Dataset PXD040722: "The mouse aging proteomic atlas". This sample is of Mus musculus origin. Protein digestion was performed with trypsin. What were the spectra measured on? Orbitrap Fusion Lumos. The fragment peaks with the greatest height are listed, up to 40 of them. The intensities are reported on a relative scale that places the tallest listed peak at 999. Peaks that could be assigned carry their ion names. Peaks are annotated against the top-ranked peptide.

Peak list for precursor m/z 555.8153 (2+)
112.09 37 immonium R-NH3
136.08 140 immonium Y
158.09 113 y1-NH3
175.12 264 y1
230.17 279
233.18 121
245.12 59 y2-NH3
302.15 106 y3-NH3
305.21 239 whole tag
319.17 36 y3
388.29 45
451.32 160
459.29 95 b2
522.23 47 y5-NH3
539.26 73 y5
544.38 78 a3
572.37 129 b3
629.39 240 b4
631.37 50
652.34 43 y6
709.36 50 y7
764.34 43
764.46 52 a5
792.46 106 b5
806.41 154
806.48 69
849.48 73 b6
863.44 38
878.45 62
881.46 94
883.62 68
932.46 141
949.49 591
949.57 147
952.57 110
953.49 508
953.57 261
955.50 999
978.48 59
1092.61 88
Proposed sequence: [+304.2071]-PGLGYGSR, 99%
PTMs: a TMTpro tag on the N-terminus | Chemical formula: C43[13C]7H80N12[15N]2O14 | Error: +0.6 ppm | Taxon: Mus musculus | Observed mass: 1109.616 Da